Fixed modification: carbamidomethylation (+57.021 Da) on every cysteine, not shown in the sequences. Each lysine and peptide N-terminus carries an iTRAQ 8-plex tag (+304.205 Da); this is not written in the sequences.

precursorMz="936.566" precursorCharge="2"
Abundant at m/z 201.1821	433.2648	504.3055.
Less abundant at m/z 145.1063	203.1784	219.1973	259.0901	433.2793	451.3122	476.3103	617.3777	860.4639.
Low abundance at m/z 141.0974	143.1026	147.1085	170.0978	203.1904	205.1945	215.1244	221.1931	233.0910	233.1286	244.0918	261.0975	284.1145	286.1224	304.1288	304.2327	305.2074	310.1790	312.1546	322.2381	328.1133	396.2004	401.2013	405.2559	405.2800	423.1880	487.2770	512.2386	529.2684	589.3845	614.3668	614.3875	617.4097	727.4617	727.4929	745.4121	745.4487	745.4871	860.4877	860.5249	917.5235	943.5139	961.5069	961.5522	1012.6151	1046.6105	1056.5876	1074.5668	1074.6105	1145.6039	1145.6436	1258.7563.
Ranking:
* QALQDTLALYK | confident
Mods: only the fixed ones | Elemental formula: C71[13C]14H142N20[15N]2O24 | Share of listed intensity explained: 42% | Cleavages seen: 10 of 10 | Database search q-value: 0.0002 | From protein: Spectrin beta chain (Sptbn1, A6JQC5) | Species: Rattus norvegicus
Explained peaks:
* 401.20 = int. DTLA
* 405.28 = a1
* 433.26 = b1
* 451.31 = y1
* 476.31 = a2
* 487.28 = b2-NH3
* 504.31 = b2
* 589.38 = a3
* 614.39 = y2
* 617.38 = b3
* 727.46 = y3
* 745.45 = b4
* 860.49 = b5
* 943.51 = b6-H2O
* 961.51 = b6
* 1012.62 = y6
* 1046.61 = a7
* 1056.59 = b7-H2O
* 1074.61 = b7
* 1145.64 = b8

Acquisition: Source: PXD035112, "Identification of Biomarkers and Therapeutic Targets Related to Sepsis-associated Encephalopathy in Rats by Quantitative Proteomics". Sample source (organism): Rattus norvegicus. Whole brains (3 pooled per tube) lysed in SDS buffer, reduced, alkylated, trypsin digested, iTRAQ 8-plex labelled, high-pH reversed-phase fractionated into 12 fractions, nano-LC C18 with data-dependent acquisition on a TripleTOF 5600. Peptides were produced with trypsin as the protease. The experiment used TripleTOF 5600 as its mass spectrometer.